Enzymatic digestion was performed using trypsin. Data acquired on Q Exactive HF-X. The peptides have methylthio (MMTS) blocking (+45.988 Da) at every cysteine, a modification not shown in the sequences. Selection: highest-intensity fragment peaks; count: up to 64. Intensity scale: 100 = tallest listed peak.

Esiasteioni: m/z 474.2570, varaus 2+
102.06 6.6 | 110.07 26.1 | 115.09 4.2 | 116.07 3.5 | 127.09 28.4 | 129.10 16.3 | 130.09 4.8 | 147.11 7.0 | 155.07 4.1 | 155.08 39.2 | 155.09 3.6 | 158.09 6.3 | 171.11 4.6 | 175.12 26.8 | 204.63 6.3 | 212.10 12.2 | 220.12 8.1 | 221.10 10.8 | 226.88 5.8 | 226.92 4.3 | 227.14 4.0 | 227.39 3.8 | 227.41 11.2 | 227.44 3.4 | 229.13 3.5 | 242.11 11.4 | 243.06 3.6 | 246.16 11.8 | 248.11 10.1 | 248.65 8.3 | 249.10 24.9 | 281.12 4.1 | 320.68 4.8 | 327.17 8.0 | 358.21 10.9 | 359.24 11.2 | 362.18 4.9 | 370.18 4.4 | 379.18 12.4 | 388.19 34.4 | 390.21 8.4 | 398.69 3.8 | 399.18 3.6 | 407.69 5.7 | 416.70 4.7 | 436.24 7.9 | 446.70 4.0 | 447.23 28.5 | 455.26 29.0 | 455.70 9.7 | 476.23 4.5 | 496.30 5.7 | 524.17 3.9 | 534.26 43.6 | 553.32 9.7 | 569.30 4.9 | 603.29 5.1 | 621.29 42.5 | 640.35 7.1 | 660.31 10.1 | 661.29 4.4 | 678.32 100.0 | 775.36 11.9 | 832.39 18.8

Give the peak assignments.
110.07 -> imm. H, 129.10 -> y1-H2O, 130.09 -> y1-NH3, 147.11 -> y1, 248.11 -> b2-H2O, 249.10 -> b2-NH3, 358.21 -> y4, 362.18 -> b3-NH3, 455.26 -> y5, 476.23 -> b4-NH3, 569.30 -> y6

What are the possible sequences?
QHLNPPGGK, probability 0.99

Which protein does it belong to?
Jupiter microtubule associated homolog 2 (JPT2, Q9H910), residues 82 to 90.

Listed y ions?
y1, y4, y5 and y6.

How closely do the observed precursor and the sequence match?
Error +1.0 ppm vs. calculated m/z 474.2565.

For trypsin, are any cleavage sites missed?
None.